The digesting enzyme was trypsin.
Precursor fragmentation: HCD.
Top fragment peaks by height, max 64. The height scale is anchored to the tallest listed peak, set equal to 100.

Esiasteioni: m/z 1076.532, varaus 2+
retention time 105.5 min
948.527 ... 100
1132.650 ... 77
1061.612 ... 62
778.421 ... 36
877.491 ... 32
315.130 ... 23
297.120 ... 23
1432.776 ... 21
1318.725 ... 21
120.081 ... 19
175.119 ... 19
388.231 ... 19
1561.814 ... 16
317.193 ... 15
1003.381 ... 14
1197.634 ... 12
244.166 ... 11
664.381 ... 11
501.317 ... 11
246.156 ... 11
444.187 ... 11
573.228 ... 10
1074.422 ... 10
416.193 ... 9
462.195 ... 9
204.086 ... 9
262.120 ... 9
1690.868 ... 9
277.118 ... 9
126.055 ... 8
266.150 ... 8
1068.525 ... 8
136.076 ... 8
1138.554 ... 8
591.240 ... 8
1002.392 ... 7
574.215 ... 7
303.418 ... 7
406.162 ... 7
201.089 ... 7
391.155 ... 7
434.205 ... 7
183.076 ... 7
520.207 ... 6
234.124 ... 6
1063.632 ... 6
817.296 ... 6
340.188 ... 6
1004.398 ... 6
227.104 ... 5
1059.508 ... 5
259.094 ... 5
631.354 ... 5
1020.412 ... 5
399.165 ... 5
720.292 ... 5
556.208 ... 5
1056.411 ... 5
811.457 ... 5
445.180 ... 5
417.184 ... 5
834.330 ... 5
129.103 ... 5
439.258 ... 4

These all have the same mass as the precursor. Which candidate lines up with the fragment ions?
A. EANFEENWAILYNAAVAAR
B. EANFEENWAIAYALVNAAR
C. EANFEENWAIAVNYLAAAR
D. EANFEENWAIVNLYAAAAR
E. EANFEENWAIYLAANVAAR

Option C. Ion types: b and y; matched: 17 for A, 18 for B, 22 for C, 18 for D and 17 for E.

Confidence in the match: confident
Fragment assignments:
  120.081 immonium F
  136.076 immonium Y
  175.119 y1
  183.076 b2-H2O
  201.089 b2
  234.124 int NF-CO
  246.156 y2
  259.094 int EE
  262.120 int NF
  277.118 int FE
  297.120 b3-H2O
  315.130 b3
  317.193 y3
  388.231 y4
  406.162 int FEE
  434.205 a4
  444.187 b4-H2O
  445.180 b4-NH3
  462.195 b4
  501.317 y5
  520.207 int NFEE
  573.228 b5-H2O
  574.215 b5-NH3
  591.240 b5
  664.381 y6
  720.292 b6
  778.421 y7
  817.296 b7-NH3
  834.330 b7
  877.491 y8
  948.527 y9
  1002.392 b8-H2O
  1003.381 b8-NH3
  1020.412 b8
  1061.612 y10
  1074.422 b9-NH3
  1132.650 y11
  1318.725 y12
  1432.776 y13
  1561.814 y14
  1690.868 y15